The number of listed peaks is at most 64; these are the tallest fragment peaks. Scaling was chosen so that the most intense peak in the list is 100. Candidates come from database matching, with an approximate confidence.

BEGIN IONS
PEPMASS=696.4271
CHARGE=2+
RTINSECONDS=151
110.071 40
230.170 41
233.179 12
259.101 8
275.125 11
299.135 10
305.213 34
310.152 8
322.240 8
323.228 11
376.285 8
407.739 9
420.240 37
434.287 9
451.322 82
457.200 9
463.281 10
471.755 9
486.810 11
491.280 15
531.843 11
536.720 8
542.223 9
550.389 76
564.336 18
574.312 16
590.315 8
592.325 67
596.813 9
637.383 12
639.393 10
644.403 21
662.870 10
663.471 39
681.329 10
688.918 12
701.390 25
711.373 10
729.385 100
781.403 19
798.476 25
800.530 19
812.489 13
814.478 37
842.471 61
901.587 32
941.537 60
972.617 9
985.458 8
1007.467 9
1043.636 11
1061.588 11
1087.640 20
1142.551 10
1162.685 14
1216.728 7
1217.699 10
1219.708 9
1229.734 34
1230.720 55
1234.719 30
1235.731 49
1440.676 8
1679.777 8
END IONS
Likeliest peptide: [TMTpro]-DATHLVK[TMTpro]
Estimated probability: 0.99
PTMs: a TMTpro tag on the N-terminus and a TMTpro tag on K7; Molecular formula: C50[13C]14H108N12[15N]4O17; Calculated monoisotopic mass: 1390.8429 Da; Error: -2.4 ppm; Bonds covered: 6 of 6; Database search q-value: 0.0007; Source protein: S-formylglutathione hydrolase (ESD, P10768); Species: Homo sapiens; Observed mass: 1390.840 Da; Order not fixed by the main ion series: none
Ions assigned: 451.322 y1 | 550.389 y2 | 663.471 y3 | 800.530 y4 | 901.587 y5 | 972.617 y6 | 486.810 y6++ | 420.240 b1 | 491.280 b2 | 592.325 b3 | 729.385 b4 | 842.471 b5 | 941.537 b6 | 434.287 y1-NH3 | 574.312 b3-H2O | 711.373 b4-H2O | 463.281 a2 | 564.336 a3 | 701.390 a4 | 814.478 a5 | 310.152 int. ATH | 110.071 imm. H | 305.213 intact tag

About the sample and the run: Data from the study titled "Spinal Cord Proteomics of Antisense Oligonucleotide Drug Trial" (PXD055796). Material from Homo sapiens was analysed. Experimental condition: run type: fraction series; material: spinal cord tissue; extract: high-pH reversed-phase peptide fraction; fraction: 87. The peptides come from proteins digested with trypsin. Spectra were acquired by HCD fragmentation; the instrument was Orbitrap Astral.